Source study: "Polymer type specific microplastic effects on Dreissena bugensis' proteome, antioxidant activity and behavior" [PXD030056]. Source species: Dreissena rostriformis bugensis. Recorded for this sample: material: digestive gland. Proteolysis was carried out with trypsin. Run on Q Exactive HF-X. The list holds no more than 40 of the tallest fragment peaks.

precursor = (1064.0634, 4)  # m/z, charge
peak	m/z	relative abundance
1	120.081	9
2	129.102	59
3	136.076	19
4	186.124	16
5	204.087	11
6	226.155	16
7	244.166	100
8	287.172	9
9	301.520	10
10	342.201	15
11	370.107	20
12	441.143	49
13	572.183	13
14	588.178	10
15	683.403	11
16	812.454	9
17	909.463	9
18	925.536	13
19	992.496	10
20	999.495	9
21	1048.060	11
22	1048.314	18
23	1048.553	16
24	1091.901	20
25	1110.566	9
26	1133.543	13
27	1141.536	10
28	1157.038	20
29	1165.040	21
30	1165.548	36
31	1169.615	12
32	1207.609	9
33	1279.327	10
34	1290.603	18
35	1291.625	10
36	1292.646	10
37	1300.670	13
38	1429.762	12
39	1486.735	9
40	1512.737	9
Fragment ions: y(2) (244.17), y(1)-H2O (129.10), imm Y (136.08), precursor-CH4SO⁴⁺ 13C (1048.31), y(2)-H2O (226.16), b(7)²⁺ (342.20), b(9) (925.54), y(22)²⁺ (1300.67), y(12) (1429.76), y(20)²⁺ (1169.62), b(7) (683.40), precursor-CH4SO⁴⁺ (1048.06), b(3) (287.17), imm F (120.08), b(34)³⁺ (1207.61), b(8) (812.45)
Peptide call: TGKPLSVELGPGIM[+15.9949]GSIFDGIQRPLEDIAHLM[+15.9949]QSIYIPK
ID confidence: possible, 60%
Also possible: none in contention
Observed mass: 4252.224 Da